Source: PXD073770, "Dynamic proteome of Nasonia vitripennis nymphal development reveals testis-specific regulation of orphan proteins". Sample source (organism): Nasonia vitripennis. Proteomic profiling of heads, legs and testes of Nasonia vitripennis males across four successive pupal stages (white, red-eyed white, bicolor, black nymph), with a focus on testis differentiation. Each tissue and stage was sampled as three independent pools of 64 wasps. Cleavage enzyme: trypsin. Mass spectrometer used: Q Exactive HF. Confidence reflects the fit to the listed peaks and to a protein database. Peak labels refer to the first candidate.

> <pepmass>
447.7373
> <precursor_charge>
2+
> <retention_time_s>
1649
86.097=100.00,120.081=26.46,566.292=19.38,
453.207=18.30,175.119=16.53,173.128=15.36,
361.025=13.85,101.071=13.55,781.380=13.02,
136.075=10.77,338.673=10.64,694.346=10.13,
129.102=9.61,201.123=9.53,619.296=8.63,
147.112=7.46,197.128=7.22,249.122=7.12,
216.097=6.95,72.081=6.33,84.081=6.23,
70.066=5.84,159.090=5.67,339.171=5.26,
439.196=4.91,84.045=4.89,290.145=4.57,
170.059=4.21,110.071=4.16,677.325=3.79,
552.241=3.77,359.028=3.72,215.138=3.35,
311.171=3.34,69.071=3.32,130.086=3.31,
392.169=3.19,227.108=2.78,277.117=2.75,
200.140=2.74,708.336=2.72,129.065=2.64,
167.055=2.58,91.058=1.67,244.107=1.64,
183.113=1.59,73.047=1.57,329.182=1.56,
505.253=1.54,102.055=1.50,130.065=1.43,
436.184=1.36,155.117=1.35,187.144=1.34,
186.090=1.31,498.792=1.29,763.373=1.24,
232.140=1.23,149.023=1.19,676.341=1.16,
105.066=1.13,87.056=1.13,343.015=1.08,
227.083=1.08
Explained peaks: 175.119 y_1 +R; 290.145 y_2 +D; 453.207 y_3 +Y; 566.292 y_4 +L; 694.346 y_5 +Q; 781.380 y_6 +S; 201.123 b_2 +IS; 329.182 b_3 +Q; 436.184 y_3-NH3; 676.341 y_5-H2O; 677.325 y_5-NH3; 338.673 y_5-H2O 2+; 763.373 y_6-H2O; 183.113 b_2-H2O; 311.171 b_3-H2O; 173.128 a_2; 216.097 int. SQ; 84.045 Q-NH3 immonium; 86.097 L/I immonium; 101.071 Q immonium; 136.075 Y immonium
First choice: ISQLYDR, very strong
Elemental formula: C39H63N11O13
Calculated monoisotopic mass: 893.4607 Da
Precursor error: -0.7 ppm
Cleavages seen: 6 of 6